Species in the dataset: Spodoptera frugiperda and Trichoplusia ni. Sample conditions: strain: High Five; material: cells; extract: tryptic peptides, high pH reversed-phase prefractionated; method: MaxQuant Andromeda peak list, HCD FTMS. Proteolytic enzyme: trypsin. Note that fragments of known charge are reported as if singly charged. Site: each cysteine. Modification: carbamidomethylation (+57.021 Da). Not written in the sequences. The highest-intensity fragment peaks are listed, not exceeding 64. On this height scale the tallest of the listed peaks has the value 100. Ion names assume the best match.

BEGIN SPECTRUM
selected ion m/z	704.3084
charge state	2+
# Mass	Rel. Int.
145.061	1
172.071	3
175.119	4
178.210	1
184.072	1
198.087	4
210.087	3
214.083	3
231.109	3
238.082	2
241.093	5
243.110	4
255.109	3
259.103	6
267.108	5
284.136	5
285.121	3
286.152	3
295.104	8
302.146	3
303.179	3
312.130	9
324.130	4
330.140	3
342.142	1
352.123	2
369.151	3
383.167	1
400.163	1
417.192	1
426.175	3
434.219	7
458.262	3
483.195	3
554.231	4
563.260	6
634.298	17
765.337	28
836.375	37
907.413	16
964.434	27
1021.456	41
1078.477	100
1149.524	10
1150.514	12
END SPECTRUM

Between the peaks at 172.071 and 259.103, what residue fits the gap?
Delta = 87.032; match: serine (S) (residue mass 87.032).

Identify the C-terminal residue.
R = arginine.

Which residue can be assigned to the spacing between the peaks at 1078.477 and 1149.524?
The peaks are 71.047 apart, matching alanine (A) with residue mass 71.037.

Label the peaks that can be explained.
1078.477 y11, 1021.456 y10, 836.375 y7, 765.337 y6, 964.434 y9, 634.298 y5, 907.413 y8, 1149.524 y12, 312.130 b5-H2O, 434.219 y3, 563.260 y4, 259.103 b4, 241.093 b4-H2O, 554.231 b9-H2O, 175.119 y1, 243.110 int(AGGG), 302.146 a5, 369.151 b6-H2O, 286.152 y2-NH3, 172.071 b3, 483.195 b8-H2O, 303.179 y2, 330.140 b5, 426.175 b7-H2O, 231.109 a4, 145.061 int(GS), 417.192 y3-NH3

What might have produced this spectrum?
GGGSAGGGAAMAEMQR - 0.99